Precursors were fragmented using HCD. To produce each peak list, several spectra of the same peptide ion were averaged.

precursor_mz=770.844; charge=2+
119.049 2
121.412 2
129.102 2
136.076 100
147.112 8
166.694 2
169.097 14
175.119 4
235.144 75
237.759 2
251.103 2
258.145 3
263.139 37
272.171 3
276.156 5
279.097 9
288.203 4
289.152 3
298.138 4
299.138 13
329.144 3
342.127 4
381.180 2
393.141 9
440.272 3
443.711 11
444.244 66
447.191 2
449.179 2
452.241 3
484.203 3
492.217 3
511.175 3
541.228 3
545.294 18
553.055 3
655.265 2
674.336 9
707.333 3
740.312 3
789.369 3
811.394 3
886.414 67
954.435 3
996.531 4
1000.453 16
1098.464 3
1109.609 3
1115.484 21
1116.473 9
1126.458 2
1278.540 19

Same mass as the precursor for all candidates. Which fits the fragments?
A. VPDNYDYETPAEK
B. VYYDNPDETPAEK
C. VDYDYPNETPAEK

Candidate B.

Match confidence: near certain
Identified fragments:
| m/z | ion |
|---|---|
| 129.102 | y1-H2O |
| 136.076 | immonium Y |
| 147.112 | y1 |
| 169.097 | internal PA |
| 235.144 | a2 |
| 251.103 | internal YD-CO |
| 258.145 | y2-H2O |
| 263.139 | b2 |
| 276.156 | y2 |
| 279.097 | internal YD |
| 298.138 | internal PAE |
| 342.127 | internal PDE |
| 393.141 | internal YDN |
| 443.711 | y8^2 |
| 444.244 | y4 |
| 492.217 | y9-NH3^2 |
| 541.228 | b4 |
| 545.294 | y5 |
| 655.265 | b5 |
| 674.336 | y6 |
| 789.369 | y7 |
| 886.414 | y8 |
| 1000.453 | y9 |
| 1098.464 | y10-NH3 |
| 1115.484 | y10 |
| 1116.473 | y10 13C |
| 1278.540 | y11 |